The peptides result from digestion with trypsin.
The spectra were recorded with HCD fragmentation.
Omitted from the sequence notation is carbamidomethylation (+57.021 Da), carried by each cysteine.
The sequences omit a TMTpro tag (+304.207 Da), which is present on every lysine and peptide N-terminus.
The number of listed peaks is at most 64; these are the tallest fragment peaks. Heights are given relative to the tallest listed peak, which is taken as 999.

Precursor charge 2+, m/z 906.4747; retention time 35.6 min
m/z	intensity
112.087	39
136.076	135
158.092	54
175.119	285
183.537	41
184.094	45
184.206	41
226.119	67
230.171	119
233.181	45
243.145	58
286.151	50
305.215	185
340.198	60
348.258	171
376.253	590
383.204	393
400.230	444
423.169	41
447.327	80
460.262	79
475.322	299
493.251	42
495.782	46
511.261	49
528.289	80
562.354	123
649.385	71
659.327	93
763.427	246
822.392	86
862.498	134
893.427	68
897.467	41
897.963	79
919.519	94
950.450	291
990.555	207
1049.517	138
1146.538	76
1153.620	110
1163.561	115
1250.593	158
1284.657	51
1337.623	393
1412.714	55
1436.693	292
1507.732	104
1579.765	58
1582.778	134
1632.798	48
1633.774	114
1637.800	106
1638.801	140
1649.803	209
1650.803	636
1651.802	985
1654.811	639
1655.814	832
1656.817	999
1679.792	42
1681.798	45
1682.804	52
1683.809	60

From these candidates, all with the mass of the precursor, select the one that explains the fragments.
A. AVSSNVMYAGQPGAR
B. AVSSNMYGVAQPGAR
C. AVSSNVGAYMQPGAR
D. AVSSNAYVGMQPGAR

The answer is C, AVSSNVGAYMQPGAR. How many b and y ions match? 18 for A, 16 for B, 23 for C and 18 for D.

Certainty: 0.99
Assignments: 376.253 b1, 400.230 y4, 1337.623 y13, 383.204 y4-NH3, 475.322 b2, 1436.693 y14, 950.450 y9, 175.119 y1, 763.427 b5, 990.555 b8, 305.215 cleaved tag, 348.258 a1, 1250.593 y12, 1049.517 y10, 136.076 immonium Y, 862.498 b6, 562.354 b3, 1163.561 y11, 1153.620 b9, 919.519 b7, 659.327 y6, 822.392 y7, 528.289 y5, 447.327 a2, 897.963 precursor-NH3^2, 1146.538 y11-NH3, 649.385 b4, 893.427 y8, 226.119 internal QP, 1412.714 b11, 158.092 y1-NH3, 1284.657 b10, 286.151 y3-NH3, 511.261 y5-NH3, 423.169 internal YMQ, 897.467 precursor-H2O^2, 112.087 immonium R-NH3